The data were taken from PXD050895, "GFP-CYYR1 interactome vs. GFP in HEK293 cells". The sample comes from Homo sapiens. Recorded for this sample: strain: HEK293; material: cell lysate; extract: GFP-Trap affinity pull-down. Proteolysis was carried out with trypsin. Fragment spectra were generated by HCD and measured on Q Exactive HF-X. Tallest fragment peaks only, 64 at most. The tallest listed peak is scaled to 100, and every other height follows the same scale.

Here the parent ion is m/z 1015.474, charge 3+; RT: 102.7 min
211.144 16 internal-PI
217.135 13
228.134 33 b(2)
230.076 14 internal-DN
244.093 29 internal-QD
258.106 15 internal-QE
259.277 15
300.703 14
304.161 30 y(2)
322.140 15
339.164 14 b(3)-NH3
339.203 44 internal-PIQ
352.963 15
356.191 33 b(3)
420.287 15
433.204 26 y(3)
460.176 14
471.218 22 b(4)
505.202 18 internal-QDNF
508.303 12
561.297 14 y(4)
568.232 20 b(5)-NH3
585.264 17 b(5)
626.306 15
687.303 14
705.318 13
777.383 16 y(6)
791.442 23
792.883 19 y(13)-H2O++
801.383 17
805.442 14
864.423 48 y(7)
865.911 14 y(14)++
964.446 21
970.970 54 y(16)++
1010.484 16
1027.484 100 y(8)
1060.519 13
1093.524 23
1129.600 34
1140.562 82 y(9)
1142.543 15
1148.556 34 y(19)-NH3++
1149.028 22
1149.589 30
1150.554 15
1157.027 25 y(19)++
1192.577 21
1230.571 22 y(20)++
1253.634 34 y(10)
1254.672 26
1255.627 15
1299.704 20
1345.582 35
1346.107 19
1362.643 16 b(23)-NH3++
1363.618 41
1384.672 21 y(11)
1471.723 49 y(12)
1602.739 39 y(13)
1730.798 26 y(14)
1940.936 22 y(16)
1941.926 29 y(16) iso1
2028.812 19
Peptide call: NLQDNFQEDPIQMSMIIYSCLKEER
Probability correct: 99%
Mods: none; Elemental formula: C130H206N34O44S3; Matched intensity: 63%; Bonds covered: 18 of 24; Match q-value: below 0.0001; Protein match: Signal transducer and activator of transcription 1-alpha/beta (STAT1, P42224); Residues whose order the peaks leave open: N1-L2, Q7-D9, P10-I11, C20-L21, E24-R25